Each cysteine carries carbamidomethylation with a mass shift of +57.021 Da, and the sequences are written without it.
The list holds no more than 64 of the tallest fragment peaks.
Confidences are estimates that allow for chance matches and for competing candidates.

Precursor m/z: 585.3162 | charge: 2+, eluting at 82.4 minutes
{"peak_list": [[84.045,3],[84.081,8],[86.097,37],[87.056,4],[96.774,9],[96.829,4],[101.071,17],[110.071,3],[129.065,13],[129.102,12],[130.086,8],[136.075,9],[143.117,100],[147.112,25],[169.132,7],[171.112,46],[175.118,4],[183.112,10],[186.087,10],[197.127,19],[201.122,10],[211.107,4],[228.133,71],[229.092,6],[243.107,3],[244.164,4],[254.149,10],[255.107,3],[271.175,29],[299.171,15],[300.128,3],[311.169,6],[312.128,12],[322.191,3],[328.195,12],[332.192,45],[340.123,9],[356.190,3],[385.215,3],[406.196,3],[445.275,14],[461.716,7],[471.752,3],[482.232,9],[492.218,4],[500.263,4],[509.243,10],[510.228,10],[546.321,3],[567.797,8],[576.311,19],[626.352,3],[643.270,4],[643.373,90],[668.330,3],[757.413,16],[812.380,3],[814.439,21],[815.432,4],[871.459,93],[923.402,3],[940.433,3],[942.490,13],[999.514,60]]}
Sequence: GLGAGGNPTIGQK (confidence 0.99)
Molecular formula: C49H84N16O17 | Monoisotopic mass: 1168.6200 Da | Precursor mass error: -1.9 ppm | Explained intensity: 82% | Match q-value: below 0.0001
Fragment matches:
m/z 84.045: immonium Q-17
m/z 84.081: immonium K-17
m/z 86.097: immonium L/I
m/z 87.056: immonium N
m/z 101.071: immonium Q
m/z 129.065: int GA
m/z 129.102: y1-18
m/z 130.086: y1-17
m/z 143.117: a2
m/z 147.112: y1
m/z 171.112: b2
m/z 186.087: int GQ
m/z 228.133: b3
m/z 229.092: int GGN
m/z 243.107: int GAGG
m/z 271.175: a4
m/z 299.171: b4
m/z 300.128: int AGGN
m/z 322.191: y6^2
m/z 328.195: a5
m/z 332.192: y3
m/z 356.190: b5
m/z 445.275: y4
m/z 471.752: y10^2
m/z 500.263: y11^2
m/z 509.243: b7-18
m/z 510.228: b7-17
m/z 546.321: y5
m/z 576.311: precursor-18^2
m/z 626.352: y6-17
m/z 643.373: y6
m/z 757.413: y7
m/z 814.439: y8
m/z 871.459: y9
m/z 942.490: y10
m/z 999.514: y11

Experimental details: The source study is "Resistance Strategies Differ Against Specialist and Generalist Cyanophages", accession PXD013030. Conditions of this sample: organism: Synechococcus; treatment: cyanophage infection. Digestion of the proteins employed trypsin. The instrument was Q Exactive, and the fragmentation method was HCD.